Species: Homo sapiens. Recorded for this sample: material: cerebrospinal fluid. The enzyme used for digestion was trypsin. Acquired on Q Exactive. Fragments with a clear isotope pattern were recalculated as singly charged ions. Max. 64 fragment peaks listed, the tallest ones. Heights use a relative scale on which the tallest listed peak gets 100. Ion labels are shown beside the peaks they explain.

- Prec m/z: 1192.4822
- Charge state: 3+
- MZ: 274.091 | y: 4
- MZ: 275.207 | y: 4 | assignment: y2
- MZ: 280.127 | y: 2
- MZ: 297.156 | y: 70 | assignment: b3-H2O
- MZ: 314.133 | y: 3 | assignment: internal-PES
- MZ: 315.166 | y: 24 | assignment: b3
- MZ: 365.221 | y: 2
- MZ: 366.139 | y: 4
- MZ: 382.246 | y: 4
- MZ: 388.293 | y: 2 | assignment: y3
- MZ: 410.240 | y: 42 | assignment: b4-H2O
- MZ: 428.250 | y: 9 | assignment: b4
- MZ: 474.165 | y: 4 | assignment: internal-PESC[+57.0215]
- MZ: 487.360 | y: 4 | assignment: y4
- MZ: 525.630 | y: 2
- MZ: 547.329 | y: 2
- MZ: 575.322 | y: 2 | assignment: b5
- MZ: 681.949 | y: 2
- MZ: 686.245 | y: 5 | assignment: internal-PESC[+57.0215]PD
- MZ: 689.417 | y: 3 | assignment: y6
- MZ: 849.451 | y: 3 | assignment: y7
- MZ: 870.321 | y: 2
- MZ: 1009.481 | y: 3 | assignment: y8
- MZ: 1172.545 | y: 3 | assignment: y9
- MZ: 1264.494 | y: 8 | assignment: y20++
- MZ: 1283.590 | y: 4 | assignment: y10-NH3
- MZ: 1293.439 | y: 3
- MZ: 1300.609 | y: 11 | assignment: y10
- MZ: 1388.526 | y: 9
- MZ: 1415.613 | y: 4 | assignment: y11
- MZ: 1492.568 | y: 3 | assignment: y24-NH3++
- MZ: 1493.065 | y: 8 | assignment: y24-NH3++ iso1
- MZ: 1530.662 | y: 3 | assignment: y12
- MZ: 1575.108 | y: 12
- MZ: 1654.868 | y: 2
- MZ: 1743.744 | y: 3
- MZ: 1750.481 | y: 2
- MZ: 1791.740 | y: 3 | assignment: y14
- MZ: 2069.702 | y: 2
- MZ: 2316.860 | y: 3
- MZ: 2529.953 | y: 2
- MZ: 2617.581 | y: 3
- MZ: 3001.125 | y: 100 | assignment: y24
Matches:
  [+57.0215]-GLSLFPESC[+57.0215]PDFC[+57.0215]C[+57.0215]GTC[+57.0215]DDQYC[+57.0215]C[+57.0215]SDVLKK, probability 0.70
  something unlisted, probability 0.30
Neutral mass: 3574.425 Da